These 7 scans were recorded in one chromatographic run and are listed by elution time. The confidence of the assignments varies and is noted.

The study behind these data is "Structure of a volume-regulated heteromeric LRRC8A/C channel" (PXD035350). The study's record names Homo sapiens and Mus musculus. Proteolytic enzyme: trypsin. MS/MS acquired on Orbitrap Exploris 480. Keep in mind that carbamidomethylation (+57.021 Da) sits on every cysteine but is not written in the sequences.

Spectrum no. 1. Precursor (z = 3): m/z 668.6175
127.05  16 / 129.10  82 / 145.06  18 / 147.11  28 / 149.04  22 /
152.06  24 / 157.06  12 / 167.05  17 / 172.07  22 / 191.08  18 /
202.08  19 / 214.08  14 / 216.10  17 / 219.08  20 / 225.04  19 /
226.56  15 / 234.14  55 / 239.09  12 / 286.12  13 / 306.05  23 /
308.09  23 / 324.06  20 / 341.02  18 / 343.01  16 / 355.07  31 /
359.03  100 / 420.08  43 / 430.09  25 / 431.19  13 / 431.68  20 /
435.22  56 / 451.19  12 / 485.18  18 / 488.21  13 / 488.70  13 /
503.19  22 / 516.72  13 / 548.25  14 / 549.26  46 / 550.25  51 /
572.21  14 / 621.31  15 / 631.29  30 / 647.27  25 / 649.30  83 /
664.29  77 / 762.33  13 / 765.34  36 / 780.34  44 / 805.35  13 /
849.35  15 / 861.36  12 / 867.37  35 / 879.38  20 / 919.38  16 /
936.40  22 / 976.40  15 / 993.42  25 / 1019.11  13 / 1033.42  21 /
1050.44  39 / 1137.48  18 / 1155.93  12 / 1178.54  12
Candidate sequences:
* KMSGGSTMSSGGGNTNN(+0.98)SNSK (0.60)
* KMSGGSTMSSGGGNTN(+0.98)NSNSK (0.30)
* KMSGGSTMSSGGGNTNNSN(+0.98)SK (0.05)
Peak annotations (best match):
127.05  16 internal-SG-H2O / 129.10  82 y1-H2O / 145.06  18 internal-SG / 147.11  28 y1 / 149.04  22 unassigned /
152.06  24 unassigned / 157.06  12 unassigned / 167.05  17 unassigned / 172.07  22 internal-GN / 191.08  18 internal-MS-CO /
202.08  19 internal-SN / 214.08  14 unassigned / 216.10  17 internal-NT / 219.08  20 internal-MS / 225.04  19 unassigned /
226.56  15 unassigned / 234.14  55 y2 / 239.09  12 unassigned / 286.12  13 unassigned / 306.05  23 unassigned /
308.09  23 unassigned / 324.06  20 unassigned / 341.02  18 unassigned / 343.01  16 unassigned / 355.07  31 unassigned /
359.03  100 unassigned / 420.08  43 unassigned / 430.09  25 unassigned / 431.19  13 y8-H2O^2 / 431.68  20 y8-NH3^2 /
435.22  56 y4 / 451.19  12 unassigned / 485.18  18 unassigned / 488.21  13 y10-H2O^2 / 488.70  13 y10-NH3^2 /
503.19  22 unassigned / 516.72  13 y11-H2O^2 / 548.25  14 b6 / 549.26  46 unassigned / 550.25  51 y5 /
572.21  14 unassigned / 621.31  15 unassigned / 631.29  30 b7-H2O / 647.27  25 y6-NH3 / 649.30  83 b7 /
664.29  77 y6 / 762.33  13 b8-H2O / 765.34  36 y7 / 780.34  44 b8 / 805.35  13 unassigned /
849.35  15 b9-H2O / 861.36  12 y8-H2O / 867.37  35 b9 / 879.38  20 y8 / 919.38  16 y9-NH3 /
936.40  22 y9 / 976.40  15 y10-NH3 / 993.42  25 y10 / 1019.11  13 unassigned / 1033.42  21 y11-NH3 /
1050.44  39 y11 / 1137.48  18 y12 / 1155.93  12 unassigned / 1178.54  12 unassigned

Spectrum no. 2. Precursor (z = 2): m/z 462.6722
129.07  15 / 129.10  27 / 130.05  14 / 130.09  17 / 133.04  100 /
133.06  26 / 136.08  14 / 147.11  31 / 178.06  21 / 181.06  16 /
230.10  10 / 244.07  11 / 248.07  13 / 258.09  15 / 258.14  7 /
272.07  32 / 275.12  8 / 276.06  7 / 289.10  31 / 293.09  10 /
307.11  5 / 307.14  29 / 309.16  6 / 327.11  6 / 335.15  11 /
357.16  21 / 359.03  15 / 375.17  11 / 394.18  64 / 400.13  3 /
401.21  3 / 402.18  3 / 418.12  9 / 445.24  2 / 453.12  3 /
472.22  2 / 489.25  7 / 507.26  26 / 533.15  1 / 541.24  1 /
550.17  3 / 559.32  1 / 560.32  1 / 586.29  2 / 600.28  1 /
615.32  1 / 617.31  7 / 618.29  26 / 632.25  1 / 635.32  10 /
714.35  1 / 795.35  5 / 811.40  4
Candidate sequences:
* LTCPCCN (0.55)
* anything else (0.45)
Peak annotations:
129.07  15 unassigned / 129.10  27 unassigned / 130.05  14 unassigned / 130.09  17 unassigned / 133.04  100 immonium C(cam) /
133.06  26 y1 / 136.08  14 unassigned / 147.11  31 unassigned / 178.06  21 unassigned / 181.06  16 unassigned /
230.10  10 unassigned / 244.07  11 unassigned / 248.07  13 unassigned / 258.09  15 unassigned / 258.14  7 unassigned /
272.07  32 unassigned / 275.12  8 unassigned / 276.06  7 y2-NH3 / 289.10  31 unassigned / 293.09  10 y2 /
307.11  5 unassigned / 307.14  29 unassigned / 309.16  6 unassigned / 327.11  6 unassigned / 335.15  11 unassigned /
357.16  21 b3-H2O / 359.03  15 unassigned / 375.17  11 b3 / 394.18  64 unassigned / 400.13  3 unassigned /
401.21  3 unassigned / 402.18  3 unassigned / 418.12  9 unassigned / 445.24  2 unassigned / 453.12  3 y3 /
472.22  2 b4 / 489.25  7 unassigned / 507.26  26 unassigned / 533.15  1 y4-NH3 / 541.24  1 unassigned /
550.17  3 y4 / 559.32  1 unassigned / 560.32  1 unassigned / 586.29  2 unassigned / 600.28  1 unassigned /
615.32  1 unassigned / 617.31  7 unassigned / 618.29  26 unassigned / 632.25  1 b5 / 635.32  10 unassigned /
714.35  1 unassigned / 795.35  5 unassigned / 811.40  4 unassigned

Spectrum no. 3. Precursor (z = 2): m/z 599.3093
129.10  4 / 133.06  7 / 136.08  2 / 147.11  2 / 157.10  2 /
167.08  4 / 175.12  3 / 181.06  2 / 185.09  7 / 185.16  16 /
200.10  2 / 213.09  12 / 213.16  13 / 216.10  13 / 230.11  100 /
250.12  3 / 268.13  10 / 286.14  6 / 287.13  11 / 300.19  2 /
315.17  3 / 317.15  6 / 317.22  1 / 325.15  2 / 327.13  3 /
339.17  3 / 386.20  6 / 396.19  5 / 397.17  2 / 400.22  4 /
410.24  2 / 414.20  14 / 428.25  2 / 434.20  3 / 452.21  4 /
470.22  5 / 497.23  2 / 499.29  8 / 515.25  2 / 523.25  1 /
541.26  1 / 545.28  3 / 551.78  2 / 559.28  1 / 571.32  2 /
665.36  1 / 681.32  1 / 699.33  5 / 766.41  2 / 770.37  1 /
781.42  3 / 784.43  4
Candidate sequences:
* IVSQAPSTPSPN (0.99)
PTMs: none
Bonds covered: 9 of 11
Protein: Cadherin-2 (CDH2, P19022)
Protein positions: 308-319
Species: Homo sapiens
Peak annotations:
129.10  4 unassigned / 133.06  7 y1 / 136.08  2 unassigned / 147.11  2 unassigned / 157.10  2 internal-PS-CO /
167.08  4 internal-PS-H2O / 175.12  3 unassigned / 181.06  2 unassigned / 185.09  7 internal-PS / 185.16  16 a2 /
200.10  2 internal-QA / 213.09  12 y2-NH3 / 213.16  13 b2 / 216.10  13 internal-SQ / 230.11  100 y2 /
250.12  3 unassigned / 268.13  10 internal-PST-H2O / 286.14  6 internal-PST / 287.13  11 internal-SQA / 300.19  2 b3 /
315.17  3 internal-VSQ / 317.15  6 y3 / 317.22  1 unassigned / 325.15  2 unassigned / 327.13  3 unassigned /
339.17  3 unassigned / 386.20  6 internal-VSQA / 396.19  5 y4-H2O / 397.17  2 y4-NH3 / 400.22  4 unassigned /
410.24  2 b4-H2O / 414.20  14 y4 / 428.25  2 b4 / 434.20  3 unassigned / 452.21  4 unassigned /
470.22  5 internal-PSTPS / 497.23  2 y5-H2O / 499.29  8 b5 / 515.25  2 y5 / 523.25  1 unassigned /
541.26  1 unassigned / 545.28  3 unassigned / 551.78  2 unassigned / 559.28  1 unassigned / 571.32  2 unassigned /
665.36  1 b7-H2O / 681.32  1 y7-H2O / 699.33  5 y7 / 766.41  2 b8-H2O / 770.37  1 y8 /
781.42  3 unassigned / 784.43  4 unassigned

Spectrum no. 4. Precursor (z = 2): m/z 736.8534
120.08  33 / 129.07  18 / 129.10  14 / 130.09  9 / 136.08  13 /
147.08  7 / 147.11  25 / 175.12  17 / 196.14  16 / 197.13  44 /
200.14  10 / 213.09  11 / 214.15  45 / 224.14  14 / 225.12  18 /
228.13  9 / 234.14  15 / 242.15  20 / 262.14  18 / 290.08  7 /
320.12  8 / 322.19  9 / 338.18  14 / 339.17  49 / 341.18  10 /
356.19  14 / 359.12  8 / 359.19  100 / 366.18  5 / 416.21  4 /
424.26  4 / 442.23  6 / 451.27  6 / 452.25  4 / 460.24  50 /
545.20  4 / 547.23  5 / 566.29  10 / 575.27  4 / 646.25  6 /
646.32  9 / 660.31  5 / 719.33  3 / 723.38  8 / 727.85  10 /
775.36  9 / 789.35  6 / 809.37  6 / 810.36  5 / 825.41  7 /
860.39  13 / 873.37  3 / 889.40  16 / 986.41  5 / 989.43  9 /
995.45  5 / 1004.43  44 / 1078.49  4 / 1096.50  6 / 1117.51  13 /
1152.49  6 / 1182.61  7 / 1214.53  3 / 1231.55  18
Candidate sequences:
* QLNLN(+0.98)NEWTPDK (0.98)
PTMs: deamidation on N5
Bonds covered: 10 of 11
Peak annotations:
120.08  33 unassigned / 129.07  18 unassigned / 129.10  14 y1-H2O / 130.09  9 y1-NH3 / 136.08  13 unassigned /
147.08  7 unassigned / 147.11  25 y1 / 175.12  17 unassigned / 196.14  16 unassigned / 197.13  44 unassigned /
200.14  10 internal-LN-CO / 213.09  11 internal-PD / 214.15  45 a2 / 224.14  14 b2-H2O / 225.12  18 b2-NH3 /
228.13  9 internal-LN / 234.14  15 unassigned / 242.15  20 b2 / 262.14  18 y2 / 290.08  7 unassigned /
320.12  8 unassigned / 322.19  9 unassigned / 338.18  14 b3-H2O / 339.17  49 b3-NH3 / 341.18  10 y3-H2O /
356.19  14 b3 / 359.12  8 internal-N(+0.98)NE / 359.19  100 y3 / 366.18  5 unassigned / 416.21  4 unassigned /
424.26  4 unassigned / 442.23  6 y4-H2O / 451.27  6 b4-H2O / 452.25  4 b4-NH3 / 460.24  50 y4 /
545.20  4 internal-N(+0.98)NEW / 547.23  5 unassigned / 566.29  10 b5-H2O / 575.27  4 unassigned / 646.25  6 unassigned /
646.32  9 y5 / 660.31  5 unassigned / 719.33  3 unassigned / 723.38  8 unassigned / 727.85  10 prec-H2O^2 /
775.36  9 y6 / 789.35  6 unassigned / 809.37  6 b7-H2O / 810.36  5 b7-NH3 / 825.41  7 unassigned /
860.39  13 unassigned / 873.37  3 unassigned / 889.40  16 y7 / 986.41  5 y8-H2O / 989.43  9 unassigned /
995.45  5 b8-H2O / 1004.43  44 y8 / 1078.49  4 unassigned / 1096.50  6 b9-H2O / 1117.51  13 y9 /
1152.49  6 unassigned / 1182.61  7 unassigned / 1214.53  3 y10-NH3 / 1231.55  18 y10

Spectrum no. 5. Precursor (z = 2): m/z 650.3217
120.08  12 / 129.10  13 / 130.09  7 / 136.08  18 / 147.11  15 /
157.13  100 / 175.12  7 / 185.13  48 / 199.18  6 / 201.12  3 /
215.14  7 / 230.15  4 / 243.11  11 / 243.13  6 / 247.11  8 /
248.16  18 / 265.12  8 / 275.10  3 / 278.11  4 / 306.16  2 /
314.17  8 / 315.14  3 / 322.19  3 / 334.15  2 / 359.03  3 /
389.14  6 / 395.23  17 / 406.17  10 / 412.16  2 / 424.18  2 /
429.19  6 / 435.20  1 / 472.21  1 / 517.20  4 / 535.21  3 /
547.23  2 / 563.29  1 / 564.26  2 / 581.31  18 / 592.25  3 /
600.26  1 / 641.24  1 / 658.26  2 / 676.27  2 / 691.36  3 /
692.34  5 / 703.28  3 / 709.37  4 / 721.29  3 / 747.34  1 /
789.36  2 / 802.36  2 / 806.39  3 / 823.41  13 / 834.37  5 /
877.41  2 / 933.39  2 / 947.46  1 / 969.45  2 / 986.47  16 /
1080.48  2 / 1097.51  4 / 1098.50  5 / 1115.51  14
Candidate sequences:
* ALEYNQWFTK (0.99)
PTMs: none
Bonds covered: 8 of 9
Peak annotations:
120.08  12 immonium F / 129.10  13 y1-H2O / 130.09  7 y1-NH3 / 136.08  18 immonium Y / 147.11  15 y1 /
157.13  100 a2 / 175.12  7 unassigned / 185.13  48 b2 / 199.18  6 unassigned / 201.12  3 unassigned /
215.14  7 internal-LE-CO / 230.15  4 y2-H2O / 243.11  11 internal-NQ / 243.13  6 internal-LE / 247.11  8 unassigned /
248.16  18 y2 / 265.12  8 unassigned / 275.10  3 unassigned / 278.11  4 internal-YN / 306.16  2 internal-WF-CO /
314.17  8 b3 / 315.14  3 internal-QW / 322.19  3 unassigned / 334.15  2 internal-WF / 359.03  3 unassigned /
389.14  6 unassigned / 395.23  17 y3 / 406.17  10 internal-YNQ / 412.16  2 unassigned / 424.18  2 unassigned /
429.19  6 internal-NQW / 435.20  1 internal-WFT / 472.21  1 unassigned / 517.20  4 unassigned / 535.21  3 internal-EYNQ /
547.23  2 unassigned / 563.29  1 y4-H2O / 564.26  2 unassigned / 581.31  18 y4 / 592.25  3 internal-YNQW /
600.26  1 unassigned / 641.24  1 unassigned / 658.26  2 unassigned / 676.27  2 unassigned / 691.36  3 y5-H2O /
692.34  5 y5-NH3 / 703.28  3 unassigned / 709.37  4 y5 / 721.29  3 unassigned / 747.34  1 unassigned /
789.36  2 unassigned / 802.36  2 unassigned / 806.39  3 y6-NH3 / 823.41  13 y6 / 834.37  5 unassigned /
877.41  2 unassigned / 933.39  2 unassigned / 947.46  1 unassigned / 969.45  2 y7-NH3 / 986.47  16 y7 /
1080.48  2 unassigned / 1097.51  4 y8-H2O / 1098.50  5 unassigned / 1115.51  14 y8

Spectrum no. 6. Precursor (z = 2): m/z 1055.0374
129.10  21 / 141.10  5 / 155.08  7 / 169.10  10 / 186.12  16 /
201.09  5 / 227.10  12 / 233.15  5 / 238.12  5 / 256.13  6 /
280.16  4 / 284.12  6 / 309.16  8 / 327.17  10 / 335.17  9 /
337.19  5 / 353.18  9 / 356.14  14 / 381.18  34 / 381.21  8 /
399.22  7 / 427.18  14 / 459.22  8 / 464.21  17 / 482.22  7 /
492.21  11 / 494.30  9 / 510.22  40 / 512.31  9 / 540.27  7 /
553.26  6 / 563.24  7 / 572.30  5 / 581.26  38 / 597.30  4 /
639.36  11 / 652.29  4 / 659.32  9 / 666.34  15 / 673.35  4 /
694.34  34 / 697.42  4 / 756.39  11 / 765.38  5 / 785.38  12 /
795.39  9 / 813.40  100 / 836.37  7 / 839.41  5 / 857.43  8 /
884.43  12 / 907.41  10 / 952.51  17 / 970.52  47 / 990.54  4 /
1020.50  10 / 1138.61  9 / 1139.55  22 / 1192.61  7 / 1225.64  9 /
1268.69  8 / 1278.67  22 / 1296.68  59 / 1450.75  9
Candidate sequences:
* GSEGKPSLTLPASAPGPEEALT (0.90)
PTMs: none
Bonds covered: 9 of 21
Protein: Protein PRRC2A (PRRC2A, P48634)
Protein positions: 1270-1291
Species: Homo sapiens
Peak annotations:
129.10  21 unassigned / 141.10  5 internal-PA-CO / 155.08  7 internal-PG / 169.10  10 internal-PA / 186.12  16 internal-GK /
201.09  5 internal-EA / 227.10  12 internal-PE / 233.15  5 y2 / 238.12  5 internal-PAS-H2O / 256.13  6 internal-PAS /
280.16  4 unassigned / 284.12  6 internal-GPE / 309.16  8 unassigned / 327.17  10 internal-PASA / 335.17  9 unassigned /
337.19  5 unassigned / 353.18  9 unassigned / 356.14  14 internal-PEE / 381.18  34 internal-PGPE / 381.21  8 unassigned /
399.22  7 internal-PSLT / 427.18  14 internal-PEEA / 459.22  8 b5 / 464.21  17 unassigned / 482.22  7 unassigned /
492.21  11 unassigned / 494.30  9 unassigned / 510.22  40 internal-PGPEE / 512.31  9 internal-PSLTL / 540.27  7 internal-PEEAL /
553.26  6 unassigned / 563.24  7 unassigned / 572.30  5 unassigned / 581.26  38 internal-PGPEEA / 597.30  4 unassigned /
639.36  11 unassigned / 652.29  4 unassigned / 659.32  9 y6 / 666.34  15 unassigned / 673.35  4 unassigned /
694.34  34 unassigned / 697.42  4 unassigned / 756.39  11 b8 / 765.38  5 unassigned / 785.38  12 unassigned /
795.39  9 y8-H2O / 813.40  100 y8 / 836.37  7 unassigned / 839.41  5 unassigned / 857.43  8 b9 /
884.43  12 y9 / 907.41  10 unassigned / 952.51  17 b10-H2O / 970.52  47 b10 / 990.54  4 unassigned /
1020.50  10 unassigned / 1138.61  9 b12 / 1139.55  22 y12 / 1192.61  7 unassigned / 1225.64  9 b13 /
1268.69  8 a14 / 1278.67  22 b14-H2O / 1296.68  59 b14 / 1450.75  9 b16

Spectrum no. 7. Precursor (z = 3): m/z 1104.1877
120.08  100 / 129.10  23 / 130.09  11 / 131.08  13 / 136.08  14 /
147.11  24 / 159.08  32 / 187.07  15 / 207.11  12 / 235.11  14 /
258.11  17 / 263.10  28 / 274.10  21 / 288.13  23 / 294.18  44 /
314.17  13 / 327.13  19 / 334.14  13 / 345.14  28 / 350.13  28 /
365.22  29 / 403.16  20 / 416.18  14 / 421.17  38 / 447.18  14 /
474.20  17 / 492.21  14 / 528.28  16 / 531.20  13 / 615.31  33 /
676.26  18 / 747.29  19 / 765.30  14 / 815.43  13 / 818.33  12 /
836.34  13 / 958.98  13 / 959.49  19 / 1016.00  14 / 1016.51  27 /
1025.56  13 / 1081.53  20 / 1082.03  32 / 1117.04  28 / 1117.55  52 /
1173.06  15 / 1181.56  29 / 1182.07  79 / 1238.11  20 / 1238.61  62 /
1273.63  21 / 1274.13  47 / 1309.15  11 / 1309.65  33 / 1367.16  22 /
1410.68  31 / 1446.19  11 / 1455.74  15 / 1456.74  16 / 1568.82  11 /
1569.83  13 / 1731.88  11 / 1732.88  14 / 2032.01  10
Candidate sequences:
* ASFDASDAAIEAMNGQYLCNRPITVSYAFK (0.99)
PTMs: only the fixed ones
Bonds covered: 21 of 29
Peak annotations:
120.08  100 immonium F / 129.10  23 y1-H2O / 130.09  11 y1-NH3 / 131.08  13 a2 / 136.08  14 immonium Y /
147.11  24 y1 / 159.08  32 b2 / 187.07  15 internal-DA / 207.11  12 internal-SF-CO / 235.11  14 internal-SF /
258.11  17 internal-DAA / 263.10  28 internal-FD / 274.10  21 internal-DAS / 288.13  23 b3-H2O / 294.18  44 y2 /
314.17  13 internal-AIE / 327.13  19 unassigned / 334.14  13 internal-FDA / 345.14  28 internal-ASDA / 350.13  28 internal-SFD /
365.22  29 y3 / 403.16  20 b4-H2O / 416.18  14 unassigned / 421.17  38 b4 / 447.18  14 unassigned /
474.20  17 b5-H2O / 492.21  14 b5 / 528.28  16 y4 / 531.20  13 unassigned / 615.31  33 y5 /
676.26  18 b7-H2O / 747.29  19 b8-H2O / 765.30  14 b8 / 815.43  13 y7 / 818.33  12 b9-H2O /
836.34  13 b9 / 958.98  13 y16^2 / 959.49  19 y16^2+i / 1016.00  14 y17^2 / 1016.51  27 y17^2+i /
1025.56  13 y9 / 1081.53  20 y18^2 / 1082.03  32 y18^2+i / 1117.04  28 y19^2 / 1117.55  52 y19^2+i /
1173.06  15 y20-NH3^2 / 1181.56  29 y20^2 / 1182.07  79 y20^2+i / 1238.11  20 y21^2 / 1238.61  62 unassigned /
1273.63  21 y22^2 / 1274.13  47 y22^2+i / 1309.15  11 y23^2 / 1309.65  33 y23^2+i / 1367.16  22 unassigned /
1410.68  31 unassigned / 1446.19  11 unassigned / 1455.74  15 y12 / 1456.74  16 y12+i / 1568.82  11 y13 /
1569.83  13 y13+i / 1731.88  11 y14 / 1732.88  14 y14+i / 2032.01  10 unassigned